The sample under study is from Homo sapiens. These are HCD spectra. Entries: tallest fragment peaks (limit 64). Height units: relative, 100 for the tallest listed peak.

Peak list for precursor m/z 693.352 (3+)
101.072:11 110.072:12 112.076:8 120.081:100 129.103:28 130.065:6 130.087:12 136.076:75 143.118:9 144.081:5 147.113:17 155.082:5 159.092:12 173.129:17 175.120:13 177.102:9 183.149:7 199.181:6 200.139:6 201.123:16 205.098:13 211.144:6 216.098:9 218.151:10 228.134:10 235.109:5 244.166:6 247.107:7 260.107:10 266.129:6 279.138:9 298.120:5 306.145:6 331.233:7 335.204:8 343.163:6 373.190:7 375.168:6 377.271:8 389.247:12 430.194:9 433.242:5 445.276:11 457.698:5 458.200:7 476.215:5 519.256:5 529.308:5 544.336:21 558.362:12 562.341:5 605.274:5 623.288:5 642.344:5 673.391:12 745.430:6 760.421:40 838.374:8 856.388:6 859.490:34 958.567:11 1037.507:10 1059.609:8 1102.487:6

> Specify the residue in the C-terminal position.
Lysine [K].

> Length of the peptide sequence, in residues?
Length: 19 residues.

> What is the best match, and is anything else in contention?
FGTSTFSQYTVVSDINLAK - 99%

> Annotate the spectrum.
101.072 Imm-Q | 120.081 Imm-F | 129.103 y1-H2O | 130.087 y1-NH3 | 136.076 Imm-Y | 147.113 y1 | 177.102 a2 | 200.139 y2-H2O | 201.123 y2-NH3 | 205.098 b2 | 216.098 internal SQ | 218.151 y2 | 228.134 internal IN | 235.109 internal FS | 306.145 b3 | 331.233 y3 | 343.163 internal DIN | 375.168 b4-H2O | 430.194 internal SDIN | 445.276 y4 | 476.215 b5-H2O | 558.362 y5 | 623.288 b6-H2O | 673.391 y6 | 760.421 y7 | 838.374 b8-H2O | 856.388 b8 | 859.490 y8 | 958.567 y9 | 1059.609 y10 | 1102.487 b10-H2O

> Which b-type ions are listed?
b2, b3 and b8.

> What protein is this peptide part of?
All-trans-retinol dehydrogenase [NAD(+)] ADH4 (ADH4, P08319), residues 147 to 165.

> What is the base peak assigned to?
m/z 120.081 = Imm-F; the immonium ion of phenylalanine.